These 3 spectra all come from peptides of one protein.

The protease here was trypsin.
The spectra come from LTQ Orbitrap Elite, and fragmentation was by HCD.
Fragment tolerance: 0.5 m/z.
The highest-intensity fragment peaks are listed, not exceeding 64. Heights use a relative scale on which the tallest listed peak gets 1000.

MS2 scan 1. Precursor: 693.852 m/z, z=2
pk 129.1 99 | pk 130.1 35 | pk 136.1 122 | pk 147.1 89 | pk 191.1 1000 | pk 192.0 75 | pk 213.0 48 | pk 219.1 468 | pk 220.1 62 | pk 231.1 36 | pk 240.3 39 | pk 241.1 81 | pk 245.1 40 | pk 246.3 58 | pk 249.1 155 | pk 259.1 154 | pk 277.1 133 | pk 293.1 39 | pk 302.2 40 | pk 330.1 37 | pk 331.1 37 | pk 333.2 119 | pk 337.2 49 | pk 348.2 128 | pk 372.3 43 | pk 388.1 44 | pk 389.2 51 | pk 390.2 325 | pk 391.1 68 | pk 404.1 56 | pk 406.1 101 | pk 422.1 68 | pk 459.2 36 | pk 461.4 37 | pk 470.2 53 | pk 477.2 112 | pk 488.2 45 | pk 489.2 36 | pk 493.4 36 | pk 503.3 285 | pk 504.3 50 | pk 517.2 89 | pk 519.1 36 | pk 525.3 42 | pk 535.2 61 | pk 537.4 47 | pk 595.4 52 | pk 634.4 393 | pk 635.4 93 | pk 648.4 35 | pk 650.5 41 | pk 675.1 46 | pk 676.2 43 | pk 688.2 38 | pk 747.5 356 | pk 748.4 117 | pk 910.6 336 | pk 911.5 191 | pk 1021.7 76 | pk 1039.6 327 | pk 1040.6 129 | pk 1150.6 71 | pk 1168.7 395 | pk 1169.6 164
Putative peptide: AFEEYLMLGSVK
Assignment confidence: almost certain
Fragment ions:
y1	147.1
y2	246.3
y3	333.2
y4	390.2
y5	503.3
y6	634.4
y7	747.5
y8	910.6
y9	1039.6
y10	1168.7
b2	219.1
b3	348.2
b4	477.2
y1-18	129.1
y4-18	372.3
y9-18	1021.7
y10-18	1150.6
b3-18	330.1
b4-18	459.2
a2	191.1
immonium Y	136.1
y4 iso1	391.1
y5 iso1	504.3
y6 iso1	635.4
y7 iso1	748.4
y8 iso1	911.5
y9 iso1	1040.6
y10 iso1	1169.6

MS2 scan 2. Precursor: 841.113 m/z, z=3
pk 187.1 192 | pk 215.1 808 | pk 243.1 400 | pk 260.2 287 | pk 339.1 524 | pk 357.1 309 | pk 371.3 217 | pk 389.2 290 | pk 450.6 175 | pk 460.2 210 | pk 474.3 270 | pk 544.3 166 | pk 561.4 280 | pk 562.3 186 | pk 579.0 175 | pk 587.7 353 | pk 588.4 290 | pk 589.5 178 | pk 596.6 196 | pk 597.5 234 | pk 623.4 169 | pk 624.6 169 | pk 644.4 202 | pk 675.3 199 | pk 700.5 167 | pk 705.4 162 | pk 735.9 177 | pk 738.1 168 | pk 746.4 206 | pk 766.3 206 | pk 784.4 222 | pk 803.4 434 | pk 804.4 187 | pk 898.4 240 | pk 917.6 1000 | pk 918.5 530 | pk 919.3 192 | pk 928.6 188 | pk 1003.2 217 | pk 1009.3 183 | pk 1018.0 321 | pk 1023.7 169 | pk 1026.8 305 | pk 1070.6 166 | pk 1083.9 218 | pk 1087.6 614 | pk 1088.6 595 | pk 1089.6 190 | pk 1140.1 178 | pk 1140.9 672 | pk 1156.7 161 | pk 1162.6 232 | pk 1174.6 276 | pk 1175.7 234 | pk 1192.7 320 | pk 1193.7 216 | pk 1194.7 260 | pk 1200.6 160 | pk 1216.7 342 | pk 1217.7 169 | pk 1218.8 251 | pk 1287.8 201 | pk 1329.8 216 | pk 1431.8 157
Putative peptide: ELNLSGIHNLTIEGINNQTAEIK
Assignment confidence: almost certain
Fragment ions:
y2	260.2
y3	389.2
y4	460.2
y5	561.4
y7	803.4
y8	917.6
y10	1087.6
y11	1216.7
y12	1329.8
y16^2	898.4
y19^2	1026.8
y21^2	1140.1
b2	243.1
b3	357.1
b11	1192.7
b14^2	746.4
y3-18	371.3
y10-17	1070.6
b3-18	339.1
b11-18	1174.6
b12-18^2	644.4
a2	215.1
y5-17 or y10^2	544.3
y7 iso1	804.4
y8 iso1	918.5
b11-18 iso1	1175.7
b11 iso1	1193.7
y11 iso1	1217.7

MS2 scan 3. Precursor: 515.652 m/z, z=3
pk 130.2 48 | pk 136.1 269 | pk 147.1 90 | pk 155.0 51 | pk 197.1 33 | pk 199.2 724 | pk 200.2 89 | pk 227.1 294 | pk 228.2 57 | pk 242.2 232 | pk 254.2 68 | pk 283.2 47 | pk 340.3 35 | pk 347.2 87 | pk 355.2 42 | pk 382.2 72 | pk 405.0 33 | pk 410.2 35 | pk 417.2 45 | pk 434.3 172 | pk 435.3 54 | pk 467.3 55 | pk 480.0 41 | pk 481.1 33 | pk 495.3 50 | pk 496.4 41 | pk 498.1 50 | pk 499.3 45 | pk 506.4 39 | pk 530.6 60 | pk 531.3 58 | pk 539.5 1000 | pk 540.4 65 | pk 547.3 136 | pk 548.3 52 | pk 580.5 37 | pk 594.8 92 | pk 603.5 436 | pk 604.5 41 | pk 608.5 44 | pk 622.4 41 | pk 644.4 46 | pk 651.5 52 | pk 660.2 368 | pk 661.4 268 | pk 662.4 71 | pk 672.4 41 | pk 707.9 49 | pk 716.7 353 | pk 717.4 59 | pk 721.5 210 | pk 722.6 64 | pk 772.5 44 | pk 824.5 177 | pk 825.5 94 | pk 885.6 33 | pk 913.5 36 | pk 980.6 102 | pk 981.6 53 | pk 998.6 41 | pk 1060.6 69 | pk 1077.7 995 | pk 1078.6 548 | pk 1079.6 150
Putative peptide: ILLKPGVYNLSSIK
Assignment confidence: almost certain
Fragment ions:
y1	147.1
y3	347.2
y4	434.3
y5	547.3
y6	661.4
y7	824.5
y10	1077.7
y10^2	539.5
y11^2	603.5
y12^2	660.2
y13^2	716.7
b2	227.1
b3	340.3
b5^2	283.2
b6	622.4
b7	721.5
b9	998.6
y2-18	242.2
y4-17	417.2
y6-17	644.4
y10-17	1060.6
a2	199.2
y11-17^2 or y11-18^2	594.8
y9 or b9-18	980.6
immonium Y	136.1
y4 iso1	435.3
y5 iso1	548.3
y6 iso1	662.4
b7 iso1	722.6
y7 iso1	825.5
y10 iso1	1078.6

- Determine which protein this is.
  S-layer domain protein (Ccel_2393, B8I5J0, Ruminiclostridium cellulolyticum).

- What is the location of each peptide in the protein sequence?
  AFEEYLMLGSVK (162-173), ILLKPGVYNLSSIK (251-264), ELNLSGIHNLTIEGINNQTAEIK (283-305).

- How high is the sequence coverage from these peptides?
  Coverage: 49 of 522 residues, 9%.